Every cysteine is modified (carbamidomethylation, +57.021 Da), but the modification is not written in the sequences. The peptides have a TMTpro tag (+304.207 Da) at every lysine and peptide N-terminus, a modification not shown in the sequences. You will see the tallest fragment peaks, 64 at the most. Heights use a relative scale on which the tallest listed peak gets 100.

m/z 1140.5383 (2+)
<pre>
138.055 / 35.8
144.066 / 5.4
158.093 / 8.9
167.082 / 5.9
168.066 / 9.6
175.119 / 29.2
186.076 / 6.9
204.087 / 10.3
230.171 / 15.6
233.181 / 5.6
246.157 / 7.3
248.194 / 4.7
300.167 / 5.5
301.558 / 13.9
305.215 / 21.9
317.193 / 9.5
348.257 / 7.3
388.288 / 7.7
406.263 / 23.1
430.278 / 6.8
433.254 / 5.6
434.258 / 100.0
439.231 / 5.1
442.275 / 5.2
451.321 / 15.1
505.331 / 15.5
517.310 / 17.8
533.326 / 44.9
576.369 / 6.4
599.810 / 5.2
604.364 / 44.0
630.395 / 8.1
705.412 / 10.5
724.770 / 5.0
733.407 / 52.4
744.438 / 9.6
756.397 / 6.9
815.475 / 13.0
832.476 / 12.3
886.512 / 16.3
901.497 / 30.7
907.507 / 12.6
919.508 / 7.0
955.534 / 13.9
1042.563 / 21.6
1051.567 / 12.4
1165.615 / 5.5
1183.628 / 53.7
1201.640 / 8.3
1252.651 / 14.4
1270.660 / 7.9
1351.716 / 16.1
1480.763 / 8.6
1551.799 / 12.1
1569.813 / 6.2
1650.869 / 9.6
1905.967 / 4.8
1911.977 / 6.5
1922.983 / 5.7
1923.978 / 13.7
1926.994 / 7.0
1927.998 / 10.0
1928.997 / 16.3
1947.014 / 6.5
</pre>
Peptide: EVAEVS(ph)PMS(ph)AANISIAAR
Match probability: 0.99
PTMs: phosphorylation on S6 and phosphorylation on S9
Calculated mass: 2279.0595 Da
Mass error: +1.1 ppm
Explained intensity: 59%
Protein: Voltage-dependent N-type calcium channel subunit alpha-1B (Cacna1b, O55017)
Location: 740-757
Peak assignments: y1-NH3+ 158.09; y1+ 175.12; y2+ 246.16; y3-NH3+ 300.17; intact tag 305.22; y3+ 317.19; a1+ 406.26; y4+ 430.28; b1+ 434.26; a2+ 505.33; y5+ 517.31; b2+ 533.33; a3+ 576.37; b3+ 604.36; y6+ 630.40; a4+ 705.41; b4+ 733.41; y7+ 744.44; y8+ 815.48; b5+ 832.48; y9+ 886.51; b6-H3PO4+ 901.50; y10-H3PO4+ 955.53; y12-H3PO4+ 1183.63

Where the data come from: The sample originates from Mus musculus. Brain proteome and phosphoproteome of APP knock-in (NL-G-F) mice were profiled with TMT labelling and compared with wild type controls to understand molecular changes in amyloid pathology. The sample: material: brain. Protease: trypsin. MS/MS on Q Exactive HF, fragmentation by HCD.